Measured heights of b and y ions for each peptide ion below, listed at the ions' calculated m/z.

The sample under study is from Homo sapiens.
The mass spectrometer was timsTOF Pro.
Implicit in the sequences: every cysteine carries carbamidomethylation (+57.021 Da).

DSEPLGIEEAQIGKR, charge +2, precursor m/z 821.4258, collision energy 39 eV
-----
303.21 198 "y2",
332.11 480 "b3",
360.24 420 "y3",
429.16 999 "b4",
473.32 633 "y4",
542.25 572 "b5",
599.27 549 "b6",
601.38 412 "y5",
672.42 458 "y6",
712.35 831 "b7",
801.46 701 "y7",
841.39 275 "b8",
930.50 602 "y8",
1043.58 313 "y9",
1100.61 435 "y10",
1213.69 198 "y11",
1282.62 92 "b12",
1310.74 297 "y12"
-----

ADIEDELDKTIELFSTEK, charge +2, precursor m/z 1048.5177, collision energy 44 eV
-----
300.16 853 "b3",
377.20 292 "y3",
429.20 999 "b4",
464.24 536 "y4",
544.22 695 "b5",
611.30 268 "y5",
673.27 536 "b6",
786.35 536 "b7",
853.43 500 "y7",
901.38 158 "b8",
1029.47 646 "b9",
1067.56 609 "y9",
1130.52 256 "b10",
1372.65 268 "b12"
-----

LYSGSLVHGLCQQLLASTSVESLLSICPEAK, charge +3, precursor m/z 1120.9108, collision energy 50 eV
-----
347.19 388 "y3",
359.18 75 "y6^2+",
421.21 328 "b4",
444.25 716 "y4",
559.30 395 "y10^2+",
604.28 999 "y5",
658.33 373 "b12^2+",
717.36 552 "y6",
722.36 485 "b13^2+",
767.40 485 "y14^2+",
778.90 440 "b14^2+",
804.39 343 "y7",
835.44 336 "b15^2+",
870.96 194 "b16^2+",
914.47 209 "b9",
917.48 231 "y8",
1008.51 589 "b19^2+",
1027.56 320 "b10",
1030.56 440 "y9",
1117.59 75 "y10",
1122.57 902 "b21^2+",
1187.59 164 "b11",
1246.63 268 "y11",
1315.65 171 "b12",
1542.79 164 "y29^2+"
-----

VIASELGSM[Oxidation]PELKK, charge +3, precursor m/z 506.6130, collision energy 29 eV
-----
275.21 407 "y2",
284.20 611 "b3",
371.23 427 "b4",
381.21 242 "y6^2+",
388.29 553 "y3",
453.24 970 "y8^2+",
500.27 495 "b5",
509.78 999 "y9^2+",
517.33 640 "y4",
613.36 233 "b6",
614.39 757 "y5",
617.82 786 "y11^2+",
653.34 960 "y12^2+",
709.88 378 "y13^2+",
757.41 562 "b8",
761.42 902 "y6",
848.45 718 "y7",
905.48 514 "y8",
1018.56 388 "y9",
1147.60 107 "y10"
-----

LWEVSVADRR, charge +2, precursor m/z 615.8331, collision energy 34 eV
-----
300.17 484 "b2",
331.22 733 "y2",
429.21 999 "b3",
446.25 242 "y3",
517.28 239 "y4",
528.28 384 "b4",
615.31 190 "b5",
616.35 111 "y5",
703.38 283 "y6",
714.38 104 "b6",
785.42 283 "b7",
802.45 35 "y7",
900.45 73 "b8",
931.50 360 "y8",
1056.55 76 "b9",
1117.57 162 "y9"
-----

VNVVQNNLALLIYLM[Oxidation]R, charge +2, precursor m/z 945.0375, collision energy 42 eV
-----
214.12 36 "b2",
313.19 667 "b3",
322.15 206 "y2",
412.26 429 "b4",
435.24 188 "y3",
540.31 451 "b5",
598.30 999 "y4",
654.36 155 "b6",
711.39 548 "y5",
768.40 209 "b7",
824.47 227 "y6",
881.48 76 "b8",
937.55 191 "y7",
952.52 141 "b9",
1008.59 278 "y8",
1065.61 202 "b10",
1121.68 191 "y9",
1178.69 216 "b11",
1235.72 198 "y10",
1291.77 87 "b12",
1349.76 184 "y11",
1477.82 148 "y12"
-----

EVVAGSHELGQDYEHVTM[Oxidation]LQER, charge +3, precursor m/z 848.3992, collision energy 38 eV
-----
229.12 679 "b2",
328.19 783 "b3",
399.22 350 "b4",
432.22 268 "y3",
515.26 360 "y8^2+",
543.28 366 "b6",
545.30 268 "y4",
579.78 355 "y9^2+",
611.79 381 "b12^2+",
661.31 700 "y10^2+",
680.34 324 "b7",
692.34 391 "y5",
718.83 304 "y11^2+",
757.84 227 "b14^2+",
782.86 211 "y12^2+",
793.39 999 "y6",
809.38 628 "b8",
811.37 190 "y13^2+",
826.37 726 "b15^2+",
867.91 232 "y14^2+",
875.91 422 "b16^2+",
892.46 283 "y7",
922.46 556 "b9",
926.43 216 "b17^2+",
932.43 258 "y15^2+",
979.48 360 "b10",
1000.96 273 "y16^2+",
1029.51 108 "y8",
1044.48 252 "y17^2+",
1056.49 273 "b19^2+",
1072.99 793 "y18^2+",
1107.54 227 "b11",
1108.51 561 "y19^2+",
1120.52 180 "b20^2+",
1158.04 278 "y20^2+",
1158.56 427 "y9",
1185.04 273 "b21^2+",
1207.57 299 "y21^2+",
1222.57 144 "b12",
1385.63 118 "b13",
1514.68 190 "b14"
-----